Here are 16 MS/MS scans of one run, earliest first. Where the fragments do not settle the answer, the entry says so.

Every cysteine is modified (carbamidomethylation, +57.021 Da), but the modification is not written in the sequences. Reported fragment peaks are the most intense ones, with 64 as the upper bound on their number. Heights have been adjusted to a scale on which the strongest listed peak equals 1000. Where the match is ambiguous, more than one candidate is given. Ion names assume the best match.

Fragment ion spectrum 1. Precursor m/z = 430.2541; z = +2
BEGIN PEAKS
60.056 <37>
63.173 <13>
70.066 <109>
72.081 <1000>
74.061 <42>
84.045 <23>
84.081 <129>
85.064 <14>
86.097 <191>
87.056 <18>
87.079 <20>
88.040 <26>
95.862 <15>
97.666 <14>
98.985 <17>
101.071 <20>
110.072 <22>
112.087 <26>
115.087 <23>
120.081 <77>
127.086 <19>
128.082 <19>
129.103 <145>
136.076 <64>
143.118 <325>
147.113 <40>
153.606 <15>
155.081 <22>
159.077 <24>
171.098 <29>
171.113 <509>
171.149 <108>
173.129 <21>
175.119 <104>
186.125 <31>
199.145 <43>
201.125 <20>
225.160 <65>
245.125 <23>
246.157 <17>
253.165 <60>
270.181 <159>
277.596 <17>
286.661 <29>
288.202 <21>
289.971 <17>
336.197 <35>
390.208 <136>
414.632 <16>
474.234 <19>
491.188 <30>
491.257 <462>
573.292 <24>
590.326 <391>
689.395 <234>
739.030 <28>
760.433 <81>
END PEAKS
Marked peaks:
175.119,y_1
390.208,y_4
491.257,y_5
590.326,y_6
689.395,y_7
760.433,y_8
171.113,b_2
270.181,b_3
245.125,y_2-17
474.234,y_5-17
286.661,y_6-18(2+)
336.197,y_7-18(2+)
143.118,a_2
159.077,int TG
171.149,int VV-28
173.129,int VT-28
199.145,int VV
201.125,int VT
72.081,Imm-V
74.061,Imm-T
112.087,Imm-R-17
Possible identities:
- VAVVTGASR	0.99
Elemental formula: C36H66N12O12
Precursor neutral mass: 858.494 Da

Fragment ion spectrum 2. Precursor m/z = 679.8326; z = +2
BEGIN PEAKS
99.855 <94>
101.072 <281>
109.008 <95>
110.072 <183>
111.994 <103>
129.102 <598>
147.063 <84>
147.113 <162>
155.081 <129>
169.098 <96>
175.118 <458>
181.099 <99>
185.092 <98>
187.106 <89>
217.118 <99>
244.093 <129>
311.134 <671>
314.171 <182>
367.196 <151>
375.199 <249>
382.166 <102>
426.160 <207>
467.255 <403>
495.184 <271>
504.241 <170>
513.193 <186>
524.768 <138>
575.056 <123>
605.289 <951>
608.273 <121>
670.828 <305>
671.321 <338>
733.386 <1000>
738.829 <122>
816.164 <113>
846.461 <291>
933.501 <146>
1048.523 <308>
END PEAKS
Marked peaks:
175.118,y_1
375.199,y_3
504.241,y_4
605.289,y_5
733.386,y_6
367.196,y_6(2+)
846.461,y_7
933.501,y_8
467.255,y_8(2+)
1048.523,y_9
524.768,y_9(2+)
311.134,b_3
426.160,b_4
513.193,b_5
495.184,b_5-18
608.273,b_6-18
155.081,a_2
670.828,parent-18(2+)
671.321,parent-17(2+)
244.093,int QD
101.072,Imm-Q
Possible identities:
- [Gln->pyro-Glu]-QAQDSIKTEAER	0.99
Elemental formula: C55H91N17O23
Precursor neutral mass: 1357.651 Da

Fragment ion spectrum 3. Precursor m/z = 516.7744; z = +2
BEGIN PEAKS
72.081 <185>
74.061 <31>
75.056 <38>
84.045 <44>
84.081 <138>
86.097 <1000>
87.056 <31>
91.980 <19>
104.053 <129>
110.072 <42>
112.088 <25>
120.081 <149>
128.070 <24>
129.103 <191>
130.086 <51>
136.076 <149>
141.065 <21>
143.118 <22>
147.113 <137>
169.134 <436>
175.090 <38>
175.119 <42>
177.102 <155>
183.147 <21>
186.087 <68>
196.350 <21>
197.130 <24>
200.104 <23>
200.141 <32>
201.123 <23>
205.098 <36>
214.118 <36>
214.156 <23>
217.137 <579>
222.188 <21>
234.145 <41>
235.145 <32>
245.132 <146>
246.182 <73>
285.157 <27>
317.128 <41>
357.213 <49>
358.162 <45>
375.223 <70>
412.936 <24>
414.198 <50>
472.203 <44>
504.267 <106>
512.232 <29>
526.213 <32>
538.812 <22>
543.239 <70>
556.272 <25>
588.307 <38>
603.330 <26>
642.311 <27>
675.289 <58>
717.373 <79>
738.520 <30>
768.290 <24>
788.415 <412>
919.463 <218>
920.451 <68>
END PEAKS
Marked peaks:
147.113,y_1
246.182,y_2
375.223,y_3
504.267,y_4
603.330,y_5
717.373,y_6
788.415,y_7
919.463,y_8
245.132,b_2
129.103,y_1-18
130.086,y_1-17
357.213,y_3-18
217.137,a_2
186.087,int AN
214.118,int NV
285.157,int ANV
317.128,int MAN
358.162,int VEE
414.198,int ANVE
472.203,int NVEE
72.081,Imm-V
84.045,Imm-E-18
84.081,Imm-K-17
86.097,Imm-L/I
87.056,Imm-N
104.053,Imm-M
Possible identities:
- IMANVEEVK	0.99
Elemental formula: C44H77N11O15S
Precursor neutral mass: 1031.534 Da

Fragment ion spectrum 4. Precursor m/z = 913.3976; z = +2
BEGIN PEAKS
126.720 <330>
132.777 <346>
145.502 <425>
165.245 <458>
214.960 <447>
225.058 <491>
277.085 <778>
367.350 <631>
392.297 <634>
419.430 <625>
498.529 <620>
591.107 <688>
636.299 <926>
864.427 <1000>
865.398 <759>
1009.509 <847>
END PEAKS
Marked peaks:
636.299,y_5
864.427,y_7
277.085,b_2
Possible identities:
- M[Oxidation]EEEQGEIVECSIEK	0.60
Precursor neutral mass: 1824.781 Da

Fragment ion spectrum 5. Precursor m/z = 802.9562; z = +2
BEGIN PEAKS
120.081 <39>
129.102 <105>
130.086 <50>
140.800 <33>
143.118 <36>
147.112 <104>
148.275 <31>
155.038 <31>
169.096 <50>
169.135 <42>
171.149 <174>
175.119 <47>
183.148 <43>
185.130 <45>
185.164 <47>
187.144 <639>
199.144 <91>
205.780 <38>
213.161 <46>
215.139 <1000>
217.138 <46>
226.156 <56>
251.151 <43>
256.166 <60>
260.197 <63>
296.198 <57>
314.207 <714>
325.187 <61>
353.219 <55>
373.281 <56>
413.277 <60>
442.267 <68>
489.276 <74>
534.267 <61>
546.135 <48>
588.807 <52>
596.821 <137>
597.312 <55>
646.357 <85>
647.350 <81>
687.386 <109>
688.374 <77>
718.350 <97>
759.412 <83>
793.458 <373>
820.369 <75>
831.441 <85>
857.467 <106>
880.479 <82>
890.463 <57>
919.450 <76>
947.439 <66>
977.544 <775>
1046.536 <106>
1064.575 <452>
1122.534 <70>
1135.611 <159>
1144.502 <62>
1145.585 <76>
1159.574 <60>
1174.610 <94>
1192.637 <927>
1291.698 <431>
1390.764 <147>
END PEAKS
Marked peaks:
147.112,y_1
260.197,y_2
373.281,y_3
793.458,y_7
977.544,y_9
489.276,y_9(2+)
1064.575,y_10
1135.611,y_11
1192.637,y_12
596.821,y_12(2+)
1291.698,y_13
646.357,y_13(2+)
1390.764,y_14
215.139,b_2
314.207,b_3
413.277,b_4
129.102,y_1-18
130.086,y_1-17
1174.610,y_12-18
296.198,b_3-18
187.144,a_2
171.149,int VV-28
185.164,int IV-28
199.144,int VV
213.161,int IV
256.166,int VVG
534.267,int PHADI
647.350,int PHADIL
Possible identities:
- TIVVGASPSPHADILK	0.99
Elemental formula: C72H121N19O22
Precursor neutral mass: 1603.898 Da

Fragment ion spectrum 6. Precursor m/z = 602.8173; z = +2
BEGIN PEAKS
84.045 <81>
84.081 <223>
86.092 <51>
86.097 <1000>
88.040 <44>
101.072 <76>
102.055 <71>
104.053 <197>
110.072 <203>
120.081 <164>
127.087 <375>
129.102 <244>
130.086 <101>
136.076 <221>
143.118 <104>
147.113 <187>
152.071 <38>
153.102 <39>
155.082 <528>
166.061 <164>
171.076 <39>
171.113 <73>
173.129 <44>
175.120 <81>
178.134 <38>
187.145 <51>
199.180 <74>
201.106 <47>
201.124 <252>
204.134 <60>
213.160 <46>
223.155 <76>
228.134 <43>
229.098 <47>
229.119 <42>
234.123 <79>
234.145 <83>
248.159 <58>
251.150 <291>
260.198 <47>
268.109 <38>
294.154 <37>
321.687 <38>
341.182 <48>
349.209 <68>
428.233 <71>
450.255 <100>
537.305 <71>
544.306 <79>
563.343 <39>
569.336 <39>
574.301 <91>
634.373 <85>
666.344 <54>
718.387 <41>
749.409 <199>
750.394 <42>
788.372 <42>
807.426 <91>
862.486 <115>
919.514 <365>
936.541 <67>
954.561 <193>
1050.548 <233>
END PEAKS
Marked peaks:
147.113,y_1
248.159,y_2
349.209,y_3
450.255,y_4
563.343,y_5
634.373,y_6
749.409,y_7
862.486,y_8
919.514,y_9
1050.548,y_10
574.301,y_11(2+)
155.082,b_2
129.102,y_1-18
130.086,y_1-17
268.109,b_3-18
127.087,a_2
143.118,int GL-28
171.113,int GL
201.124,int LD-28
229.119,int LD
84.081,Imm-K-17
86.097,Imm-L/I
88.040,Imm-D
104.053,Imm-M
Possible identities:
- GPMGLDALTTTK	0.99
Elemental formula: C51H89N13O18S
Precursor neutral mass: 1203.620 Da

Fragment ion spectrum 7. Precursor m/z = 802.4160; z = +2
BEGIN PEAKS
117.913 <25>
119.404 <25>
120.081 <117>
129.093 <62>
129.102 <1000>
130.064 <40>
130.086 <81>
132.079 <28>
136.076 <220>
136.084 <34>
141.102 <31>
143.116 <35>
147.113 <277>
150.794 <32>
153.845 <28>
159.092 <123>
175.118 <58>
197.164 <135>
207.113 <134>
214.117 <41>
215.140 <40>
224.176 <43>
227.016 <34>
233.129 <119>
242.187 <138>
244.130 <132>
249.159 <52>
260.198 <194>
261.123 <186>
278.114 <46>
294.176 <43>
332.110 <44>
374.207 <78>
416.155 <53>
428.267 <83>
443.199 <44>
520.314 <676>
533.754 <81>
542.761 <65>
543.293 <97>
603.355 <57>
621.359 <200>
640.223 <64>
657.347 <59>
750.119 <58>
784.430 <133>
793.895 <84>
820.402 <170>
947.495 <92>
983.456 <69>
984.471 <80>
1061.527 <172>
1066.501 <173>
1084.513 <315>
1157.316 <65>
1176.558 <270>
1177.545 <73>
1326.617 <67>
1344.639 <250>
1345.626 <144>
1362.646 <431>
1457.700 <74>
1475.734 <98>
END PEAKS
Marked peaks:
147.113,y_1
260.198,y_2
520.314,y_4
621.359,y_5
784.430,y_6
947.495,y_7
1061.527,y_8
1176.558,y_9
1362.646,y_10
1475.734,y_11
242.187,b_2
428.267,b_3
543.293,b_4
657.347,b_5
820.402,b_6
983.456,b_7
1084.513,b_8
542.761,b_8(2+)
1344.639,b_10
1457.700,b_11
129.102,y_1-18
130.086,y_1-17
603.355,y_5-18
1345.626,y_10-17
224.176,b_2-18
1066.501,b_8-18
533.754,b_8-18(2+)
1326.617,b_10-18
793.895,parent-17(2+)
233.129,int PY-28
261.123,int PY
278.114,int NY
374.207,int PYI
416.155,int WDN
136.076,Imm-Y
159.092,Imm-W
Possible identities:
- KLWDNYYTPYIK	0.99
Elemental formula: C79H110N16O20
Precursor neutral mass: 1602.817 Da

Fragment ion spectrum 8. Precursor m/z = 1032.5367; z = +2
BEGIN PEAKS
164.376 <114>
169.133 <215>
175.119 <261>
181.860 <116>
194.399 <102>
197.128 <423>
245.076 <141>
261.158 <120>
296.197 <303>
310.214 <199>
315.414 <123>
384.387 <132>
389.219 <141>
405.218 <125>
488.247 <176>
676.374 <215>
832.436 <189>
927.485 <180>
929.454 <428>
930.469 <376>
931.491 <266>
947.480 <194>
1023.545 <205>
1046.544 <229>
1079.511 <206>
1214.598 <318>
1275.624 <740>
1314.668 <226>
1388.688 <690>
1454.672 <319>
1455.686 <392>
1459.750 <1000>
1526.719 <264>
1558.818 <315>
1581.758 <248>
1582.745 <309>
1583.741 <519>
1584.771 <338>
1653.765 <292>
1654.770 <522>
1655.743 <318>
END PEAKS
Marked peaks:
175.119,y_1
1046.544,y_9
1275.624,y_11
1388.688,y_12
1459.750,y_13
1558.818,y_14
405.218,b_3
676.374,b_6
488.247,b_4-18
1214.598,b_11-18
1023.545,parent-18(2+)
Possible identities:
- KEFTVAINDDVTNLSLER	0.90
Elemental formula: C89H146N24O32
Precursor neutral mass: 2063.059 Da

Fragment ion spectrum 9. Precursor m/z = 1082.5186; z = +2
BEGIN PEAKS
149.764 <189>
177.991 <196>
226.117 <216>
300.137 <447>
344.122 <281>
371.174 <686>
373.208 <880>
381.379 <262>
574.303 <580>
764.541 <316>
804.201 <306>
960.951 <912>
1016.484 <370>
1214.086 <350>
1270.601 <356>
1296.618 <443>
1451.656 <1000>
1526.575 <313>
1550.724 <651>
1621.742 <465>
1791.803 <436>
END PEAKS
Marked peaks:
373.208,y_3
1451.656,y_12
1550.724,y_13
1621.742,y_14
960.951,y_17(2+)
1791.803,b_16
1016.484,y_18-17(2+)
226.117,b_2-18
300.137,int PMA
371.174,int PMAA
Possible identities:
- DKPMAAVFDTAFHQTMPEK	0.90
Elemental formula: C96H146N24O29S2
Precursor neutral mass: 2163.023 Da

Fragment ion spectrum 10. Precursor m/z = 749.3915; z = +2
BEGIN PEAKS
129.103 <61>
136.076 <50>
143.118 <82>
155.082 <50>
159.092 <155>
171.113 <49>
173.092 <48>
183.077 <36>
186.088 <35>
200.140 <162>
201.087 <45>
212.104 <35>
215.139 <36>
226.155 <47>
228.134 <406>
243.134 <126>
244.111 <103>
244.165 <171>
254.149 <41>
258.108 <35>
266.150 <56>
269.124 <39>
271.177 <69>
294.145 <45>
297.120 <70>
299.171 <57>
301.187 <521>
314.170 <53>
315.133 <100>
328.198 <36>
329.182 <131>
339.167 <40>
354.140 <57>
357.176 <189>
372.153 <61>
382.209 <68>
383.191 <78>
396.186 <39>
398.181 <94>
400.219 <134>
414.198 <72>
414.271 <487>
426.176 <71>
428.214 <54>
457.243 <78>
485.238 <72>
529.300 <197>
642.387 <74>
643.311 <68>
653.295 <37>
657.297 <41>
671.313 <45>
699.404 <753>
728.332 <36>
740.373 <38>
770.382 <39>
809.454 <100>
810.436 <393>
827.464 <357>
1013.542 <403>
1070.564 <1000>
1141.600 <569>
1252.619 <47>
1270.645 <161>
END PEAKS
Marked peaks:
244.165,y_2
301.187,y_3
414.271,y_4
529.300,y_5
642.387,y_6
699.404,y_7
827.464,y_8
1013.542,y_9
1070.564,y_10
1141.600,y_11
1270.645,y_12
228.134,b_3
357.176,b_4
428.214,b_5
485.238,b_6
671.313,b_7
129.103,y_1-18
226.155,y_2-18
809.454,y_8-18
810.436,y_8-17
339.167,b_4-18
200.140,a_3
329.182,a_4
400.219,a_5
457.243,a_6
143.118,int GI-28
155.082,int GP
171.113,int GI
173.092,int EA-28
183.077,int EA-18
186.088,int QG
201.087,int EA
215.139,int IE-28
243.134,int IE
258.108,int EAG
299.171,int QGL
314.170,int IEA
383.191,int DIGP
414.198,int QGLD
159.092,Imm-W
Possible identities:
- GGIEAGWQGLDIGPK	0.99
Elemental formula: C67H104N18O21
Precursor neutral mass: 1496.768 Da

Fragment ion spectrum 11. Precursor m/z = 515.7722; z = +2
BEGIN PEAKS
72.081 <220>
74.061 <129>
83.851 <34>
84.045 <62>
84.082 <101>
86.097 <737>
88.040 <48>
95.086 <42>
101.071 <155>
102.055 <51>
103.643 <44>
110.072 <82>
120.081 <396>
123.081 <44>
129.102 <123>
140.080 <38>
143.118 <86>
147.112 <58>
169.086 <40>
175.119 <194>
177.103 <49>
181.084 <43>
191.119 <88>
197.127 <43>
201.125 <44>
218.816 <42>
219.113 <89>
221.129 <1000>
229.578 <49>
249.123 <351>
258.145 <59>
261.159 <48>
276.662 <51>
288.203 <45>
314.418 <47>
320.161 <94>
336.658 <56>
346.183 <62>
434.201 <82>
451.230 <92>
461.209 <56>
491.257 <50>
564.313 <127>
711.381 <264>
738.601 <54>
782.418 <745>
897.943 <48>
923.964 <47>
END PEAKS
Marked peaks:
175.119,y_1
451.230,y_3
564.313,y_4
711.381,y_5
782.418,y_6
249.123,b_2
320.161,b_3
434.201,y_3-17
74.061,a_1
221.129,a_2
191.119,int FA-28
219.113,int FA
261.159,int FI
84.045,Imm-E-18
86.097,Imm-L/I
102.055,Imm-E
120.081,Imm-F
Possible identities:
- TFAFIFER	0.99
Elemental formula: C51H71N11O12
Precursor neutral mass: 1029.530 Da

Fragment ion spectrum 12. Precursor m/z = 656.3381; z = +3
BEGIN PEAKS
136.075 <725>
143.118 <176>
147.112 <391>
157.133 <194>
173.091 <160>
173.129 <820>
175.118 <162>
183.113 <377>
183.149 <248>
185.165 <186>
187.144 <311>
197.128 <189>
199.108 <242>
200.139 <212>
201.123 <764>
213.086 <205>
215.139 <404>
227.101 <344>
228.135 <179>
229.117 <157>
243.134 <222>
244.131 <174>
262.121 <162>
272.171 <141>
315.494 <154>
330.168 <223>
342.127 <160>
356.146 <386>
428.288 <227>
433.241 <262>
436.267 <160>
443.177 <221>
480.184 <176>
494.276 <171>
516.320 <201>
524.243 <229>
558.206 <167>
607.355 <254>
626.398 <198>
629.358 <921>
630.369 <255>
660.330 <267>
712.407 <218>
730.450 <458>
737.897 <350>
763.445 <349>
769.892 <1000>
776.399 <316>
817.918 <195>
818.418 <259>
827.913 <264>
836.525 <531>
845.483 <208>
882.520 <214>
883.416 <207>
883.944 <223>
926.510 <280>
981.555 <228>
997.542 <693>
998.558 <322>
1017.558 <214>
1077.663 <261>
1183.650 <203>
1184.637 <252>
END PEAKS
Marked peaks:
147.112,y_1
763.445,y_6
926.510,y_7
997.542,y_8
1183.650,y_10
769.892,y_13(2+)
883.944,y_15(2+)
201.123,b_2
737.897,y_13-64(2+)
183.113,b_2-18
173.129,a_2
330.168,int TLD
356.146,int PEE
443.177,int PEES
136.075,Imm-Y
Possible identities:
- VTLDPEESVAYIM[Oxidation]DKLK	0.90
Elemental formula: C87H143N19O30S
Precursor neutral mass: 1965.992 Da

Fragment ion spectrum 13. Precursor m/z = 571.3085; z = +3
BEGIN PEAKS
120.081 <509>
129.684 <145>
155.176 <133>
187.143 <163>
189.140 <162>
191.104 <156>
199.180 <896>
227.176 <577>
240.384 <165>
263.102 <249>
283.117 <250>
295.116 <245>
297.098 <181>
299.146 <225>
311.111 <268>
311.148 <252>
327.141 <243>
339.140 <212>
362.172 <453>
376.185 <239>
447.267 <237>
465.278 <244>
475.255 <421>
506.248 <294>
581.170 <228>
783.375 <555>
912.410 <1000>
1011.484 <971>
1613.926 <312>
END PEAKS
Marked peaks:
783.375,y_6
912.410,y_7
1011.484,y_8
506.248,y_8(2+)
227.176,b_2
199.180,a_2
263.102,int DF
362.172,int VDF
376.185,int DFL
475.255,int LVDF
120.081,Imm-F
Possible identities:
- ILVDFLVENIEHRD	0.90
Elemental formula: C77H122N20O24
Precursor neutral mass: 1710.904 Da

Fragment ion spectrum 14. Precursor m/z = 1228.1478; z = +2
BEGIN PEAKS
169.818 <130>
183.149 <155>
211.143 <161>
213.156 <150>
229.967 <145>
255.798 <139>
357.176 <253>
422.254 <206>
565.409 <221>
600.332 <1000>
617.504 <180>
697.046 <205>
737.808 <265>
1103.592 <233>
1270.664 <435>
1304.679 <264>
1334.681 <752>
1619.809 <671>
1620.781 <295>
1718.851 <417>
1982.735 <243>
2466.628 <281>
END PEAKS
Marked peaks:
600.332,y_5
1334.681,y_11
1619.809,y_14
1718.851,y_15
357.176,b_3
1270.664,y_11-64
1103.592,b_11-18
183.149,int PI-28
211.143,int PI
Possible identities:
- QLDAPIVVGLDPM[Oxidation]LDYVPDQIK	0.60
Precursor neutral mass: 2454.281 Da

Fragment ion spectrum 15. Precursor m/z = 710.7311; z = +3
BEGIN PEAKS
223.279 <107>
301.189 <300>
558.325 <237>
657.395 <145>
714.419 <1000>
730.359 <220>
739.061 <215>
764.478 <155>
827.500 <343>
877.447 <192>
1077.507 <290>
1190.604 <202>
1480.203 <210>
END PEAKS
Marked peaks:
301.189,y_3
558.325,y_6
657.395,y_7
714.419,y_8
827.500,y_9
730.359,b_6
1077.507,b_9
1190.604,b_10
Possible identities:
- TKEELEAFELLIGVSGIGPK	0.90
Elemental formula: C97H160N22O31
Precursor neutral mass: 2129.171 Da

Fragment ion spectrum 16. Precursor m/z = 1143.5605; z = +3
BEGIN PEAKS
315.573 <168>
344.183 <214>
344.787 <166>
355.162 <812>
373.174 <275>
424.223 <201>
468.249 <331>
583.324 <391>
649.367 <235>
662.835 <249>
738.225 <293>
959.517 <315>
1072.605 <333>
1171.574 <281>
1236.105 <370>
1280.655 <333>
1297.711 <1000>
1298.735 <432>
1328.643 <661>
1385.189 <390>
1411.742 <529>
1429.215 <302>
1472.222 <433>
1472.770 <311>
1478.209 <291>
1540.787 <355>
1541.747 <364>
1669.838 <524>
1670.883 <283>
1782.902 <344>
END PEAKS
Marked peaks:
959.517,y_8
1072.605,y_9
1297.711,y_11
649.367,y_11(2+)
1411.742,y_12
1540.787,y_13
1669.838,y_14
1782.902,y_15
1328.643,y_22(2+)
1385.189,y_23(2+)
1472.222,y_25(2+)
373.174,b_4
355.162,b_4-18
468.249,b_5-18
Possible identities:
- DVGTISSLWEANMELLEENPQLNLNDDKLK	0.90
Elemental formula: C148H238N38O53S
Precursor neutral mass: 3427.660 Da

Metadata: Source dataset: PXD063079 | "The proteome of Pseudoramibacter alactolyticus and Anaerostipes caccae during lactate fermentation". The study's record names Anaerostipes caccae and Pseudoramibacter alactolyticus. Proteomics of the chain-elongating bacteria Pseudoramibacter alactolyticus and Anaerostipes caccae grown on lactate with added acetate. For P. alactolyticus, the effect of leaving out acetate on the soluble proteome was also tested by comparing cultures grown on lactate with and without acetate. The digest was prepared with trypsin. The peptide ions were fragmented by HCD; the mass spectrometer was Q Exactive.